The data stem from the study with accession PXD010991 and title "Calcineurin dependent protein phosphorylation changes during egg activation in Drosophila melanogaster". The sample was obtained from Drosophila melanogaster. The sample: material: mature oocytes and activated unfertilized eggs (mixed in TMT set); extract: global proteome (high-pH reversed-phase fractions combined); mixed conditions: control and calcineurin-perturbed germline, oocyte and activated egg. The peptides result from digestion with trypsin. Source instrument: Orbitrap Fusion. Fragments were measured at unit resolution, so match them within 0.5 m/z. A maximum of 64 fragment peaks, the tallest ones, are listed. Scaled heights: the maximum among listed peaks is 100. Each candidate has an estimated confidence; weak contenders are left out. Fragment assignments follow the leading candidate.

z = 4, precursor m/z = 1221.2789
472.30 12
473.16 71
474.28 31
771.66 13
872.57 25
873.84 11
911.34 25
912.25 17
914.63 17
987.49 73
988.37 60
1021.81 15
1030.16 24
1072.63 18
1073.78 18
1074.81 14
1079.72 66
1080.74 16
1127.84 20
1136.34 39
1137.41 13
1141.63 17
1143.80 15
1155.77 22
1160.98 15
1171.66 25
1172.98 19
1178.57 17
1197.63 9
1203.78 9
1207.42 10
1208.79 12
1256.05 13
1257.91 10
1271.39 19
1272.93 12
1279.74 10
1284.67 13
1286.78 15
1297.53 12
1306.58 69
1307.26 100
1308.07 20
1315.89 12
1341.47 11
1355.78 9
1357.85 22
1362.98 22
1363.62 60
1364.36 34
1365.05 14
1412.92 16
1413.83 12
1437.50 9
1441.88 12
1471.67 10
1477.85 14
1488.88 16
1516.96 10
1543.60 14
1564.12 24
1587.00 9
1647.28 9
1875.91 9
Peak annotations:
y2	473.16
y6	911.34
y8	1141.63
y11	1488.88
y20^2+	1306.58
y21^2+	1362.98
b5	771.66
b6	872.57
b7	987.49
b9	1155.77
b11	1357.85
b12	1543.60
b17^2+	1030.16
b18^2+	1079.72
b19^2+	1136.34
y11-NH3	1471.67
y22^2+ or b24-H3PO4^2+	1412.92
y2 isotope	474.28
y6 isotope	912.25
Possible peptides: {"(tmt)-IANNETDPADSWDVDDAVIT(ph)PEDEEVEDAEFTEGEAT(ph)PK(tmt)": "60%", "(tmt)-IANNETDPADSWDVDDAVITPEDEEVEDAEFT(ph)EGEAT(ph)PK(tmt)": "25%"}
Same sequence; the site is what is uncertain.
Source protein: Elongation factor 1 alpha-like factor (eRF3, P91944); Protein positions: 139-177; Species: Drosophila melanogaster